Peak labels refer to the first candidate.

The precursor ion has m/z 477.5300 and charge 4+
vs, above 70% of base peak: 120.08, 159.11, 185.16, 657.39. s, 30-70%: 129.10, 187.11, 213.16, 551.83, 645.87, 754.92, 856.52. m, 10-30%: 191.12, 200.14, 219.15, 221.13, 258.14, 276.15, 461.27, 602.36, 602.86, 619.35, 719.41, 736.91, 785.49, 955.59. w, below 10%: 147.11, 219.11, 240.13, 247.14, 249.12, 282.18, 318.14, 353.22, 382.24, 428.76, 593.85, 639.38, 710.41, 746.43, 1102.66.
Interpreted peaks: 159.11: internal VS-CO, 185.16: a2, 120.08: Imm-F, 657.39: y6, 754.92: y14++, 187.11: internal VS, 129.10: y1-H2O, 551.83: y10++, 645.87: y12++, 856.52: y8, 213.16: b2, 258.14: y2-H2O, 719.41: y13++, 955.59: y9, 191.12: internal AF-CO, 602.86: y11++ isotope, 785.49: y7, 219.15: internal FV-CO, 602.36: y11++, 200.14: internal AK, 221.13: internal TF-CO, 461.27: y4, 276.15: y2, 428.76: y8++, 282.18: b3-H2O, 219.11: internal AF, 249.12: internal TF, 639.38: y6-H2O, 147.11: y1, 382.24: internal KPVG, 247.14: internal FV, 710.41: y13-H2O++, 1102.66: y10
Best hit: LVSVAFSTFVAKPVGKEK
Confidence: confident
Other candidates: none in contention
Modified residues: none; Calculated mass: 1906.0928 Da; Precursor mass error: -1.0 ppm; Matched intensity: 92%; Protein match: Acetyl-coenzyme A thioesterase (ACOT12, Q8WYK0); Location: 103-120; Species: Homo sapiens

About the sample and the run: Species: Homo sapiens. Proteolytic enzyme: trypsin. For these spectra the fragmentation method was HCD.